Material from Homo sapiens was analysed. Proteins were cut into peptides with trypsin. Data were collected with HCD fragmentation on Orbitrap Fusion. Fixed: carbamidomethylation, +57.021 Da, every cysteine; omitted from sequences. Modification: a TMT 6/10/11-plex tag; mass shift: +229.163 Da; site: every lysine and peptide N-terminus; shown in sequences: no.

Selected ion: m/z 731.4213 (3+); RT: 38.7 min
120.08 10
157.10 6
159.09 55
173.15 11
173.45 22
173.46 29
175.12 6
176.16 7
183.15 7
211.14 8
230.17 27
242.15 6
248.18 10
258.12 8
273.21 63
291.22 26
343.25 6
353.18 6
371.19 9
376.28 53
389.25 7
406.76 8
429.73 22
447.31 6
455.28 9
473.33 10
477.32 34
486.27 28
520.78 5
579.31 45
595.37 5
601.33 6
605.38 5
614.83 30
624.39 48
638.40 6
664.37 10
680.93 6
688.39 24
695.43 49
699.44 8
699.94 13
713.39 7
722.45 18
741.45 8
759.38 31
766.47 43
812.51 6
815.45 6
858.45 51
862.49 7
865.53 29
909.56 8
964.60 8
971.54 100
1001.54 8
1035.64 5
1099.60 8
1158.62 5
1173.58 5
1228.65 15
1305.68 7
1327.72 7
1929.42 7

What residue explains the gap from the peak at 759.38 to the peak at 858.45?
The distance between the peaks is 99.07, which fits the residue mass of valine (V), 99.07.

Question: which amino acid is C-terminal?
K = lysine.

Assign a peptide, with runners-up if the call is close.
1) ANTNEVLWAVVAAFTK, probability 0.99

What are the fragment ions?
y1 376.28 | y2 477.32 | y3 624.39 | y4 695.43 | y5 766.47 | y6 865.53 | y7 964.60 | y8 1035.64 | b5 759.38 | b6 858.45 | b7 971.54 | b9 1228.65 | b10 1327.72 | a1 273.21 | int. VAA 242.15 | int. WA 258.12 | F immonium 120.08 | W immonium 159.09 | cleaved tag 230.17

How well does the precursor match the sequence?
Error in ppm: +0.6 (calculated m/z 731.4208).

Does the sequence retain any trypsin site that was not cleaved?
Count: 0.

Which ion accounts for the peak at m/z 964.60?
Peak m/z 964.60 -> y7: the last 7 residues (VVAAFTK), charge 1+.